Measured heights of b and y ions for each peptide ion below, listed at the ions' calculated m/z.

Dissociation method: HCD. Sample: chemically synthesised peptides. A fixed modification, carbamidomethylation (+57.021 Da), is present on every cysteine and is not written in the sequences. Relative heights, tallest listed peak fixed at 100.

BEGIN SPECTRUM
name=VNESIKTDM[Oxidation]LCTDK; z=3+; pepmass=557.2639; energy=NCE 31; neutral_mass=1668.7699
m/z       Relative  label
=============================
147.113   18        y1
214.119   44        b2
262.140   12        y2
343.161   7         b3
363.187   16        y3
430.193   2         b4
500.210   2         y8++
523.218   25        y4
564.257   49        y9++
620.799   35        y10++
636.302   15        y5
664.315   66        y11++
728.837   78        y12++
783.338   10        y6
785.858   100       y13++
887.447   1         b8
898.365   11        y7
999.412   40        y8
1127.507  18        y9
1240.591  2         y10
1327.623  2         y11
END SPECTRUM

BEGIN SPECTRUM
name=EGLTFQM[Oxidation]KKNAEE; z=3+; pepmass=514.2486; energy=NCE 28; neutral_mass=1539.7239
m/z       Relative  label
=============================
148.060   36        y1
187.071   4         b2
277.103   2         y2
359.690   2         y6++
401.203   2         b4
433.208   5         y7++
497.237   30        y8++
548.271   6         b5
570.771   88        y9++
590.278   3         y5
621.295   100       y10++
632.821   2         b11++
677.837   13        y11++
697.343   2         b12++
706.348   10        y12++
718.373   5         y6
865.408   2         y7
993.467   2         y8
END SPECTRUM

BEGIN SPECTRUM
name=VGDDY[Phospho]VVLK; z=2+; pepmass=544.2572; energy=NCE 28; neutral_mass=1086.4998
m/z       Relative  label
=============================
147.113   10        y1
157.097   14        b2
260.197   9         y2
272.124   4         b3
359.265   7         y3
387.151   3         b4
458.334   4         y4
466.212   6         y7++
494.723   7         y8++
630.181   7         b5
701.363   8         y5
729.249   11        b6
816.390   16        y6
828.318   3         b7
931.417   32        y7
941.402   2         b8
988.439   100       y8
END SPECTRUM

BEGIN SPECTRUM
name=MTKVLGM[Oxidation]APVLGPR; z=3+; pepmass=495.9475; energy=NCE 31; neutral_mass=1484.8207
m/z       Relative  label
=============================
175.119   4         y1
233.095   2         b2
272.172   2         y2
319.703   41        y6++
329.193   26        y3
355.221   2         y7++
389.204   9         b7++
424.722   4         b8++
442.277   56        y4
460.259   2         b4
541.346   21        y5
573.343   1         b5
627.374   9         y12++
630.364   7         b6
638.398   100       y6
677.897   13        y13++
709.436   18        y7
777.400   7         b7
848.437   13        b8
913.492   7         y9
1026.576  6         y10
END SPECTRUM

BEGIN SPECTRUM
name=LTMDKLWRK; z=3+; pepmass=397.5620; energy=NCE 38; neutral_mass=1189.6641
m/z       Relative  label
=============================
147.113   6         y1
215.139   5         b2
301.692   4         y4++
303.214   12        y2
365.740   13        y5++
423.253   9         y6++
488.773   8         y7++
489.293   56        y3
539.297   3         y8++
589.301   3         b5
602.377   100       y4
730.472   41        y5
845.499   48        y6
976.540   4         y7
END SPECTRUM

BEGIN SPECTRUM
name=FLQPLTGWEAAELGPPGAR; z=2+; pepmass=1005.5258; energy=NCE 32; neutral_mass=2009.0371
m/z       Relative  label
=============================
175.119   6         y1
246.156   1         y2
261.160   29        b2
303.178   3         y3
389.218   20        b3
400.230   6         y4
486.271   3         b4
497.283   35        y5
554.305   45        y6
599.355   2         b5
627.317   1         y12++
667.389   30        y7
700.403   3         b6
757.424   1         b7
796.431   22        y8
811.420   22        y16++
867.468   30        y9
938.505   45        y10
943.504   2         b8
1067.548  45        y11
1072.546  1         b9
1143.583  1         b10
1253.627  24        y12
1310.649  65        y13
1411.696  51        y14
1524.781  13        y15
1621.833  100       y16
1749.892  2         y17
END SPECTRUM

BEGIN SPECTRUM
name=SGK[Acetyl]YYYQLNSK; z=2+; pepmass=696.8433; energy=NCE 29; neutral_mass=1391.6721
m/z       Relative  label
=============================
145.061   2         b2
147.113   4         y1
234.145   9         y2
315.166   100       b3
348.188   18        y3
461.272   17        y4
478.230   12        b4
589.330   14        y5
624.817   9         y9++
641.293   6         b5
752.394   38        y6
804.356   2         b6
915.457   59        y7
932.415   2         b7
1045.499  2         b8
1078.520  70        y8
1248.626  1         y9
END SPECTRUM